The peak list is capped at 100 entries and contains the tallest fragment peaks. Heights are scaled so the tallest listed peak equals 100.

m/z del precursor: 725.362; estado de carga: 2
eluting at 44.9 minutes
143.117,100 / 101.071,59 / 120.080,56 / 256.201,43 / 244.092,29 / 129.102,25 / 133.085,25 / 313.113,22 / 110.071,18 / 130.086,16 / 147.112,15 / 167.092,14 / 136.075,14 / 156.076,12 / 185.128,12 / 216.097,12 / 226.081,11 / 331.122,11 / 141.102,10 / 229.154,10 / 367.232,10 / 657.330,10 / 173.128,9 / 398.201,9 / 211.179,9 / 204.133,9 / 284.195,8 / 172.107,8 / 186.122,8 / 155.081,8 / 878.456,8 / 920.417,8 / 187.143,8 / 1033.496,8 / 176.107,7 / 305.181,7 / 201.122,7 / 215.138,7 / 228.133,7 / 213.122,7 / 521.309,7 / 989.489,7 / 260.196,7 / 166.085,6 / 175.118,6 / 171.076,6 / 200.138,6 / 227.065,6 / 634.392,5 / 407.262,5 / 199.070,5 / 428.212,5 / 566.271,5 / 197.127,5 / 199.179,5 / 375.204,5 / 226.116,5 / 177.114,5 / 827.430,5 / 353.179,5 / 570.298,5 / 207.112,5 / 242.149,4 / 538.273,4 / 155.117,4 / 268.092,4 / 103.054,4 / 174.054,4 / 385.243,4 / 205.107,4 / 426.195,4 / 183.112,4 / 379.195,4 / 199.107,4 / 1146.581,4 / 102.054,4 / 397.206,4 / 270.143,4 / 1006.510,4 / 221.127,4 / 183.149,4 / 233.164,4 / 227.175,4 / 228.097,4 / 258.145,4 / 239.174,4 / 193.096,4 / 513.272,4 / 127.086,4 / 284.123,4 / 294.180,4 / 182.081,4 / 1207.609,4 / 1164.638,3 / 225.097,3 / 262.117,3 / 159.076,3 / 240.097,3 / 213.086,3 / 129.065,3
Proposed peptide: (+57.02)-ADSLQDEINFLK, probability 80% / AD(+57.02)SLQDEINFLK, probability 5%
These differ only in where the modification sits.
Fragment matches (best match):
a1 101.071
immonium F 120.080
b2 244.092
y1-H2O 129.102
b3-H2O 313.113
y1-NH3 130.086
y1 147.112
a2 216.097
b2-H2O 226.081
b3 331.122
y7 878.456
y4 521.309
y8-NH3 989.489
y2 260.196
y5 634.392
y3 407.262
internal INF 375.204
b4-H2O 426.195
immonium E 102.054
y8 1006.510
b1 129.065

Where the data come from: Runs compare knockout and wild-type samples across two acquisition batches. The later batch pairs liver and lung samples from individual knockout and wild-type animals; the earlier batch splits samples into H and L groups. Recorded for this sample: genotype: wild type. Protease: trypsin. Method used for fragmentation: HCD.